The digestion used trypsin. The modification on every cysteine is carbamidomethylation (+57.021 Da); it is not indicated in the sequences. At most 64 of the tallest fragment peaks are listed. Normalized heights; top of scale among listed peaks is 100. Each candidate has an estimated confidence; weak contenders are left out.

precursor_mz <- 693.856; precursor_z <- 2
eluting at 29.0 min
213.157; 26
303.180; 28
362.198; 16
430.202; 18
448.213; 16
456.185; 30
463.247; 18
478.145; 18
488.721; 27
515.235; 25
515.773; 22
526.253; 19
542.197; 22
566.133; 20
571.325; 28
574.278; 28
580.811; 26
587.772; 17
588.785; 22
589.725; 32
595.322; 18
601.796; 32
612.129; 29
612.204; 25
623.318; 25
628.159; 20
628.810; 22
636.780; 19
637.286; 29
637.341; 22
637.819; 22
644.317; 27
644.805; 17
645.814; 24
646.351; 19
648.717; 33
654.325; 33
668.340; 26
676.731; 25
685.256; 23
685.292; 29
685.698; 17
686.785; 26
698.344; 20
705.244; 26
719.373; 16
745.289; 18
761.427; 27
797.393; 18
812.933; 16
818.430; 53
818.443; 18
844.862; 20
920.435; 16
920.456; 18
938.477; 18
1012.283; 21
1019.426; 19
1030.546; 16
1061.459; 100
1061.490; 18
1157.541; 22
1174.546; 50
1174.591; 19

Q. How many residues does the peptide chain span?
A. 11 residues.

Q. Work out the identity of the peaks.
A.
b2: 213.157
y3: 362.198
internal VIY[Phospho]: 456.185
y4: 463.247
y5-17: 574.278
y9(2+): 587.772
y10-17(2+): 628.810
b5: 668.340
y6: 719.373
y7: 818.443
y8: 1061.459
y9-17: 1157.541
y9: 1174.546

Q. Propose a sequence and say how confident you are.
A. {"IVIY[Phospho]VQQTTNK": 0.99}

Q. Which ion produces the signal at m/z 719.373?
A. The peak at m/z 719.373 belongs to y6, i.e. the last 6 residues (QQTTNK), charge 1+.

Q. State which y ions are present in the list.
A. y3, y4, y6, y7, y8 and y9.